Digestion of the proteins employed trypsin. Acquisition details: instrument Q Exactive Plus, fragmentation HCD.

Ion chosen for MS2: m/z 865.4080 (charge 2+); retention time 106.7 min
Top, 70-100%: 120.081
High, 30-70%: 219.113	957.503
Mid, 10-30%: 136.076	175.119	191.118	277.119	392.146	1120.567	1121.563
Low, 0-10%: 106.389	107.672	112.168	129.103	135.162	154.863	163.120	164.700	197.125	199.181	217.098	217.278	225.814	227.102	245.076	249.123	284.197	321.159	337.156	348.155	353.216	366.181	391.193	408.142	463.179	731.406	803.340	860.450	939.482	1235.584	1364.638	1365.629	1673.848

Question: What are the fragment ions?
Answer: 120.081 [F immonium] | 136.076 [Y immonium] | 175.119 [y1] | 191.118 [a2] | 219.113 [b2] | 227.102 [PE internal] | 245.076 [ED internal] | 249.123 [FE-CO internal] | 277.119 [FE internal] | 348.155 [AFE internal] | 366.181 [b3] | 391.193 [y3] | 392.146 [FED internal] | 408.142 [EDY internal] | 463.179 [AFED internal] | 731.406 [y6] | 860.450 [y7] | 939.482 [y8-H2O] | 957.503 [y8] | 1120.567 [y9] | 1121.563 [y9+i] | 1235.584 [y10] | 1364.638 [y11] | 1365.629 [y11+i]

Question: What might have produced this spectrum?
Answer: FAFEDYPELNLSER (99%)

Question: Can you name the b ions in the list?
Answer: b2 and b3.

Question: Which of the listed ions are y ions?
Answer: y1, y3, y6, y7, y8, y9, y10 and y11.

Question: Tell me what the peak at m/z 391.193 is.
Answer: m/z 391.193, ion y3, the last 3 residues (SER), charge 1+.